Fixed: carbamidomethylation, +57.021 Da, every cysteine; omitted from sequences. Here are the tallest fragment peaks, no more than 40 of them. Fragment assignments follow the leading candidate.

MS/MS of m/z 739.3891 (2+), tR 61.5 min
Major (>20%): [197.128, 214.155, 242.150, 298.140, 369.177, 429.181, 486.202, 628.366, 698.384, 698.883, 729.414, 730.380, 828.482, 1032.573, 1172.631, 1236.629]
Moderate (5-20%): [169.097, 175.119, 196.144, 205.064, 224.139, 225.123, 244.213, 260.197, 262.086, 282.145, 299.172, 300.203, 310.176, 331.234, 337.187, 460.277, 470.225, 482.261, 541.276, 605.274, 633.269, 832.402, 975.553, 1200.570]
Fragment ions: 260.197 is y2 +IK, 331.234 is y3 +A, 460.277 is y4 +E, 628.366 is y6 +PA, 729.414 is y7 +T, 828.482 is y8 +V, 975.553 is y9 +F, 1032.573 is y10 +G, 1236.629 is y12 +GM(+15.99), 242.150 is b2 +QI, 299.172 is b3 +G, 1172.631 is y12-CH4SO, 224.139 is b2-H2O, 225.123 is b2-NH3, 282.145 is b3-NH3, 429.181 is b4-NH3, 486.202 is b5-NH3, 633.269 is b6-NH3, 832.402 is b8-H2O, 1200.570 is b12-H2O, 214.155 is a2, 730.380 is parent-H2O(2+), 169.097 is int(PA), 205.064 is int(GM(+15.99)), 262.086 is int(GM(+15.99)G), 298.140 is int(PAE), 369.177 is int(PAEA), 482.261 is int(PAEAI)
Likeliest peptide: QIGM(+15.99)GFVTPAEAIK (99%)
Calculated monoisotopic mass: 1476.7647 Da
Intensity explained: 80%
Bonds covered: 10 of 13
Protein match: 40S ribosomal protein S11, putative (EHI_124850, C4M979)
Species: Entamoeba histolytica
Residues whose order the peaks leave open: Q1-I2, P9-A10, I13-K14

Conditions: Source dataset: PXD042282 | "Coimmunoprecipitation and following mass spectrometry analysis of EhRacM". The analysed material came from Entamoeba histolytica HM-1:IMSS. Sample details: strain: HM-1:IMSS; material: trophozoites; genotype: HA-EhRacM overexpression; treatment: DSP crosslinking; medium: BIS medium; extract: anti-HA co-immunoprecipitation eluate. Peptides were generated by digestion with trypsin. What were the spectra measured on? Orbitrap Fusion Lumos.